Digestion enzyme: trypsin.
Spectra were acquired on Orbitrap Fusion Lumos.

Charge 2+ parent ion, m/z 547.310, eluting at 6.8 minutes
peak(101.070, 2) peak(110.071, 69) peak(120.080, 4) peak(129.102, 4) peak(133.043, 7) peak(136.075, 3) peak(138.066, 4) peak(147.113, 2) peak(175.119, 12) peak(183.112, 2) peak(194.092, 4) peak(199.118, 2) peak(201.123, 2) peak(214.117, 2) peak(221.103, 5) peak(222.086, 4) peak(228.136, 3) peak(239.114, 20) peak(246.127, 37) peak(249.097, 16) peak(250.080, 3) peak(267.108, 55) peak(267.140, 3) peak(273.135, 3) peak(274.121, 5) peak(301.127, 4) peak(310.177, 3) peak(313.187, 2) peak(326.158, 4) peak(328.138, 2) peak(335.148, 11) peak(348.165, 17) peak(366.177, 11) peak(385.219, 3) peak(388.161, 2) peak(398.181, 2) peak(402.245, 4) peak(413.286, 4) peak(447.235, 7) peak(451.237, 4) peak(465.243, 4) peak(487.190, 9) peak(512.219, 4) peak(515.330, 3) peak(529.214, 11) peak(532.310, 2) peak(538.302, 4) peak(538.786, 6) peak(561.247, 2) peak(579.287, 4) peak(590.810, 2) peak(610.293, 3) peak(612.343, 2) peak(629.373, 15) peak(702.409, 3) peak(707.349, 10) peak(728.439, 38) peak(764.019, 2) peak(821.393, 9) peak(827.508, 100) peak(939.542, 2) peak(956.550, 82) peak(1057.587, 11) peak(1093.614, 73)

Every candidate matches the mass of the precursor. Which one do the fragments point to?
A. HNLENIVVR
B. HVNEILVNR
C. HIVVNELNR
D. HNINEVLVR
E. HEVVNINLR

Final answer: E, HEVVNINLR. The counts of b and y ions that match are 2 for A, 2 for B, 3 for C, 3 for D and 11 for E.

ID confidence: 0.99
Annotated peaks:
m/z 110.071: imm(H)
m/z 175.119: y1
m/z 214.117: internal-VN
m/z 228.136: internal-NI
m/z 239.114: a2
m/z 249.097: b2-H2O
m/z 267.108: b2
m/z 313.187: internal-VVN
m/z 348.165: b3-H2O
m/z 366.177: b3
m/z 385.219: y3-NH3
m/z 402.245: y3
m/z 447.235: b4-H2O
m/z 465.243: b4
m/z 515.330: y4
m/z 538.302: precursor-H2O++
m/z 579.287: b5
m/z 612.343: y5-NH3
m/z 629.373: y5
m/z 728.439: y6
m/z 827.508: y7
m/z 956.550: y8
m/z 1093.614: precursor